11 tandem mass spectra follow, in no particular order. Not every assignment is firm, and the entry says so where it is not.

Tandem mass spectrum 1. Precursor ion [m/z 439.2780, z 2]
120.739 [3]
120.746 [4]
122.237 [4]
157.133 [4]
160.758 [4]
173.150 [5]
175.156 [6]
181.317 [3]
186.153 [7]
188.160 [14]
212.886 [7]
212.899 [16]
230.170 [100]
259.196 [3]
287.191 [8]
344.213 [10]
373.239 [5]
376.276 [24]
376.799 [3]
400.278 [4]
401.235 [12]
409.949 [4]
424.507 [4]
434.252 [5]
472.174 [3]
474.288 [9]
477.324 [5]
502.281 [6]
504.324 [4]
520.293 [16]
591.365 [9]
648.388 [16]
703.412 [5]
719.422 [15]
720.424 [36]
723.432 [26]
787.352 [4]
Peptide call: no confident match

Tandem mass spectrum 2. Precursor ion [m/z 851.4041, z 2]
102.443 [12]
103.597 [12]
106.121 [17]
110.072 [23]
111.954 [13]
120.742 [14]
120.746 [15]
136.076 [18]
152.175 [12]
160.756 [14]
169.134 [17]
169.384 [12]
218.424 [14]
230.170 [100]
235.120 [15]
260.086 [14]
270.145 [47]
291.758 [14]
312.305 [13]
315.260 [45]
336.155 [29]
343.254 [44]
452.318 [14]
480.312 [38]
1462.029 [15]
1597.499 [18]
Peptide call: unknown

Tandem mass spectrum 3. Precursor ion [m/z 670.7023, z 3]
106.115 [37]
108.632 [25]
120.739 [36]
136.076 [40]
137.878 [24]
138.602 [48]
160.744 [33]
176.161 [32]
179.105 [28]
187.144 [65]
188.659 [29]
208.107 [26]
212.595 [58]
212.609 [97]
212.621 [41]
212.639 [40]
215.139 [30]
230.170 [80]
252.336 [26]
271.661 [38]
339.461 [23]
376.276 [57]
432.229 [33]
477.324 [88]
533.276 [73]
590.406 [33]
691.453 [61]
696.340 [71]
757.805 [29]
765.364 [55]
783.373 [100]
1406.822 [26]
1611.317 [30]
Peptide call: no confident match

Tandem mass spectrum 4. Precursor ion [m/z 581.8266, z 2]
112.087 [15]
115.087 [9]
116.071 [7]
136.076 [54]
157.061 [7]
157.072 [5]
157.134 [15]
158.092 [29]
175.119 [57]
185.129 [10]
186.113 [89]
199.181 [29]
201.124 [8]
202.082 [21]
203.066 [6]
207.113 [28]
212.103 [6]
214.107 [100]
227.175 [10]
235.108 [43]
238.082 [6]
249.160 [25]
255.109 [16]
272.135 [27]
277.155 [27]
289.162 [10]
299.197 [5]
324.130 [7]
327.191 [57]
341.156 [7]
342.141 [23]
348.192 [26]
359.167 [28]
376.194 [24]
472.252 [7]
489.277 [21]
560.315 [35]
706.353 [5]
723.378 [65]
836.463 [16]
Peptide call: unidentified

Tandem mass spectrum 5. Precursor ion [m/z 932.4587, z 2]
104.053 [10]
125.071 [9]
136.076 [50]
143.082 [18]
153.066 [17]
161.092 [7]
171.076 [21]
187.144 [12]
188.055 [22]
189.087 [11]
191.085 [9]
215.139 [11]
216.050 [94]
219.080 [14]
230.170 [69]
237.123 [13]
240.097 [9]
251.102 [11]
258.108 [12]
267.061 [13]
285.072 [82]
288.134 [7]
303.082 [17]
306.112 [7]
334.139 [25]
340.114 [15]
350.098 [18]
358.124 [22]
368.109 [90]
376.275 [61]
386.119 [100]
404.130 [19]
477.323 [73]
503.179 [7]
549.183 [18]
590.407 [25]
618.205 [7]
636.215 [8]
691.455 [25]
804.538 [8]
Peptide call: none found

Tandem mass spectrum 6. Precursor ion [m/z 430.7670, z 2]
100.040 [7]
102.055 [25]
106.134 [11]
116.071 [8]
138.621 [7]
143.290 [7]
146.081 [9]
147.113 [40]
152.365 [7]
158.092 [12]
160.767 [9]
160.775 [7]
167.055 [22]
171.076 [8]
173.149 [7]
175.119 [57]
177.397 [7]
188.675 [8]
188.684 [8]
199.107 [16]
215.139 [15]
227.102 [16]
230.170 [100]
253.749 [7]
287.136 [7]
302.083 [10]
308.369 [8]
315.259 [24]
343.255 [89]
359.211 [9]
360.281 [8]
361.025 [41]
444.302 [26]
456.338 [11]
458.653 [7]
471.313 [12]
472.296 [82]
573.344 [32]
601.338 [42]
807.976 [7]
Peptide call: unassigned

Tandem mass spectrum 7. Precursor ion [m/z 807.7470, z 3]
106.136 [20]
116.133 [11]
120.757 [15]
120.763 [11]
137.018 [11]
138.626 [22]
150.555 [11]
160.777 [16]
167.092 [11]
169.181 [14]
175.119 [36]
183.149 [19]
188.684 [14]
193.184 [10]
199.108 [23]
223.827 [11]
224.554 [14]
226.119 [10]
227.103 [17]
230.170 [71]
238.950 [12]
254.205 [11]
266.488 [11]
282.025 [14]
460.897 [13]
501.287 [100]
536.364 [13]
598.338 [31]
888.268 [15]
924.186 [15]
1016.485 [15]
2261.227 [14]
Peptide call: unidentified

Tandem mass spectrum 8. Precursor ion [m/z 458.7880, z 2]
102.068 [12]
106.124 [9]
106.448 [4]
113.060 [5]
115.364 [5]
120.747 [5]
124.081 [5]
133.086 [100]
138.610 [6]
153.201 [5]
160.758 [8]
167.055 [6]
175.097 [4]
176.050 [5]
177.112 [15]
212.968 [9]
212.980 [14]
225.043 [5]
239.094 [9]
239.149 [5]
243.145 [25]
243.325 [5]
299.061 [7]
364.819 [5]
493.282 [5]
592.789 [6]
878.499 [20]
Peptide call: no peptide assigned

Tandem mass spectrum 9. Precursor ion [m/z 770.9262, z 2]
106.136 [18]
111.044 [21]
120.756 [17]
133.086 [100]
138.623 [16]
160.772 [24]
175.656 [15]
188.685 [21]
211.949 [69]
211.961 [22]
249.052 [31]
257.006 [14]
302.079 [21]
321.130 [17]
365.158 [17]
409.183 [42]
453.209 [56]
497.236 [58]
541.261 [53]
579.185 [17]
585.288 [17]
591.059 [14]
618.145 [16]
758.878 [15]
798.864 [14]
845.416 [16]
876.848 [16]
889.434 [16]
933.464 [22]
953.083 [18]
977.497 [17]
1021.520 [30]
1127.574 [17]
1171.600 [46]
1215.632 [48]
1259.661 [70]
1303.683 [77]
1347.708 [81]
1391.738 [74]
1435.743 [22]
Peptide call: not identified

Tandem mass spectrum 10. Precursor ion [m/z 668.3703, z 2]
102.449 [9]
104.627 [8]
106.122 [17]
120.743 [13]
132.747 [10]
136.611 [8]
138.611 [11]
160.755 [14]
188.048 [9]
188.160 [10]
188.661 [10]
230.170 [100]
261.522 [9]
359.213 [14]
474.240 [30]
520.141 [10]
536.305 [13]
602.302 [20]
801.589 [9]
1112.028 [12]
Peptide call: [TMT6plex]-EDQVVC[Carbamidomethyl]K[TMT6plex]
Chance of being right: 45%
Fragment matches: 230.17 tag ion; 474.24 b2; 602.30 b3; 359.21 b1; 536.31 y2

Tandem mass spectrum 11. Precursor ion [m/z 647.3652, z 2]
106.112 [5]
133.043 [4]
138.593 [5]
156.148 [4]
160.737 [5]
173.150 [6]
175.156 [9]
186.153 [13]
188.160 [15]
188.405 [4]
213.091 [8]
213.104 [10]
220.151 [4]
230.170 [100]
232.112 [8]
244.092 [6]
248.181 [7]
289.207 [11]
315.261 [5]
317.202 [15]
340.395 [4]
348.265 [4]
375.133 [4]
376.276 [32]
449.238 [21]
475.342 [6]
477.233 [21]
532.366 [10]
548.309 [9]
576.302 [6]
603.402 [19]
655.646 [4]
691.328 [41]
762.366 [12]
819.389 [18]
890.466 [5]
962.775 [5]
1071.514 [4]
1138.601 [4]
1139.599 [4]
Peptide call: [TMT6plex]-AQM[Oxidation]DQVK[TMT6plex]
Chance of being right: 50%
Fragment matches: 230.17 tag ion; 691.33 b4; 376.28 y1; 603.40 y3; 819.39 b5; 548.31 a3; 576.30 b3; 475.34 y2

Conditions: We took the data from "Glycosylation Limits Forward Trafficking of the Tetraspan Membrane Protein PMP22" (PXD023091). This sample is of Homo sapiens origin. Experimental condition: strain: HEK293; material: cell lysate; treatment: anti-myc co-immunoprecipitation (PMP22 bait); extract: anti-myc immunoprecipitate; method: TMT 6-plex, MudPIT LC-MS/MS. The proteins were cleaved with trypsin. The peptide ions were fragmented by HCD.